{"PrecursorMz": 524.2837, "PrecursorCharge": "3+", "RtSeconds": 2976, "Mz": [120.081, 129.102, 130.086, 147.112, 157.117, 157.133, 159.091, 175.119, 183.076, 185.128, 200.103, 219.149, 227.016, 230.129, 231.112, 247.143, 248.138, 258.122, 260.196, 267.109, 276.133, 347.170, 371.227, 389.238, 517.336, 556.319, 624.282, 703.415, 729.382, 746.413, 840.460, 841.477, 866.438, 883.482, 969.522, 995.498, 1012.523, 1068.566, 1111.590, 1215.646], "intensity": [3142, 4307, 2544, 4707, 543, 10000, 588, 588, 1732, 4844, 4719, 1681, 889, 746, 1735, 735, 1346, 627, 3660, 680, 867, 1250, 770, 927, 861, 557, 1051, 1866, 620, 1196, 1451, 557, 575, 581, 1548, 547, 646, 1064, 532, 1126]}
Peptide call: no confident match
Precursor neutral mass: 1569.829 Da

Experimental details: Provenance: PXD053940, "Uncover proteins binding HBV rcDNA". This sample is of Homo sapiens origin. Recorded for this sample: strain: HepG2-NTCP-K7; material: cell extract; time: 5 min; extract: streptavidin bead pull-down, urea elution. Peptides were generated by digestion with trypsin. Instrument: Orbitrap Exploris 480 (fragmentation by HCD).